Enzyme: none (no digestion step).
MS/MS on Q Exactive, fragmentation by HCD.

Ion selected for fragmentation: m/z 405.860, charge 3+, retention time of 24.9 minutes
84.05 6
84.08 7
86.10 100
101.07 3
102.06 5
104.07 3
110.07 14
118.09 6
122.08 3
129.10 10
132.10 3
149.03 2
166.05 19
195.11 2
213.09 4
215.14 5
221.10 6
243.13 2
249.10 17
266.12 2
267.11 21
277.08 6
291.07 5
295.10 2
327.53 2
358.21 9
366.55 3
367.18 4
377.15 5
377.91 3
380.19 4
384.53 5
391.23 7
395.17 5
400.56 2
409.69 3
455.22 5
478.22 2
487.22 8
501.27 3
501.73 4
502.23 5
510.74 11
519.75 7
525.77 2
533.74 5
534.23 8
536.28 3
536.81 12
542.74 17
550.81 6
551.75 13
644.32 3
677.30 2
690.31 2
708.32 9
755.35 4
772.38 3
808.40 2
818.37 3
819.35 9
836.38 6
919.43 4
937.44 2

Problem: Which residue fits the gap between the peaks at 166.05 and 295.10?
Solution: The step is 129.05; glutamate (E) has residue mass 129.04 and matches it.

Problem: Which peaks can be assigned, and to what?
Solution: 84.05 = imm E-H2O, 84.08 = imm K-NH3, 86.10 = imm L/I, 101.07 = imm Q, 102.06 = imm E, 110.07 = imm H, 166.05 = y1, 215.14 = a2, 243.13 = b2, 249.10 = internal-EH-H2O, 266.12 = internal-HQ, 267.11 = internal-EH, 277.08 = y2-H2O, 295.10 = y2, 377.15 = internal-EHQ-H2O, 380.19 = b3, 384.53 = precursor-CH4SO^3, 395.17 = internal-EHQ, 409.69 = y7-H2O^2, 478.22 = y8-H2O^2, 487.22 = y8^2, 519.75 = y9-CH4SO^2, 525.77 = b9^2, 536.28 = y4, 542.74 = y9-H2O^2, 551.75 = y9^2, 644.32 = y6-CH4SO, 690.31 = y6-H2O, 708.32 = y6, 808.40 = b7, 818.37 = y7-H2O, 819.35 = y7-NH3, 836.38 = y7

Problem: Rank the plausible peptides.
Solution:
  IEHQGDKLEM[Oxidation] | near certain, 99%